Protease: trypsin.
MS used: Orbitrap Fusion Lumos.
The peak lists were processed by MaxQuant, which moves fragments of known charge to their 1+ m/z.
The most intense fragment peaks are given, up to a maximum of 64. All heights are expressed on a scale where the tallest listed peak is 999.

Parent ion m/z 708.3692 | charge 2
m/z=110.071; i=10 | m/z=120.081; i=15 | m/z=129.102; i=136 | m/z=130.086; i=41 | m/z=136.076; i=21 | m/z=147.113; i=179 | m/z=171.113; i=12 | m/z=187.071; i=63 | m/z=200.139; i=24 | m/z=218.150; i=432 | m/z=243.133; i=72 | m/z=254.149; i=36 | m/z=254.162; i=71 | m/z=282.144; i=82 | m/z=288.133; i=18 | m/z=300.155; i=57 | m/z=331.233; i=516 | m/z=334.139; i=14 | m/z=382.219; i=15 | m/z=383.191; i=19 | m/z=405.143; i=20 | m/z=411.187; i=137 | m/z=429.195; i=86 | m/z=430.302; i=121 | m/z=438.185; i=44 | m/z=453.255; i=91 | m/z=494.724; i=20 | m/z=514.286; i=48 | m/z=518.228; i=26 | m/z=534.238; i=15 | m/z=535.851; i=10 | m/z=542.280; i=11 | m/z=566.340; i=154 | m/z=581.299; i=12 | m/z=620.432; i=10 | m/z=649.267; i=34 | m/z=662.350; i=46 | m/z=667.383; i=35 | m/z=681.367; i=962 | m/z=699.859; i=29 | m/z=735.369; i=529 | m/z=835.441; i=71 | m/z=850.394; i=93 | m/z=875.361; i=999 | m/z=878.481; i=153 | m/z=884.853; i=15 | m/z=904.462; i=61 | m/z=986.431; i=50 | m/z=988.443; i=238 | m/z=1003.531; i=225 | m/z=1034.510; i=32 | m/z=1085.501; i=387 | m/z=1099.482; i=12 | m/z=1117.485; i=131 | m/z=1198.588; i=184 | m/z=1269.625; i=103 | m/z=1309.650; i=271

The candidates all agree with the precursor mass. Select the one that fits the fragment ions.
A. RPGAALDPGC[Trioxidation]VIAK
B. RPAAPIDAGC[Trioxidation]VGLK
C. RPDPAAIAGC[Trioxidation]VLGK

(A)

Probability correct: 0.90
Marked peaks: 129.102 is y(1)-H2O, 130.086 is y(1)-NH3, 147.113 is y(1), 200.139 is y(2)-H2O, 218.150 is y(2), 254.162 is b(2), 300.155 is int(ALD), 331.233 is y(3), 382.219 is b(4), 383.191 is int(LDPG), 405.143 is int(PGC[Trioxidation]V), 430.302 is y(4), 453.255 is b(5), 518.228 is int(PGC[Trioxidation]VI), 566.340 is b(6), 581.299 is y(5), 681.367 is b(7), 699.859 is precursor-NH3^2+, 735.369 is y(7), 835.441 is b(9), 850.394 is y(8), 986.431 is b(10), 1034.510 is y(10), 1085.501 is b(11), 1198.588 is b(12), 1269.625 is b(13)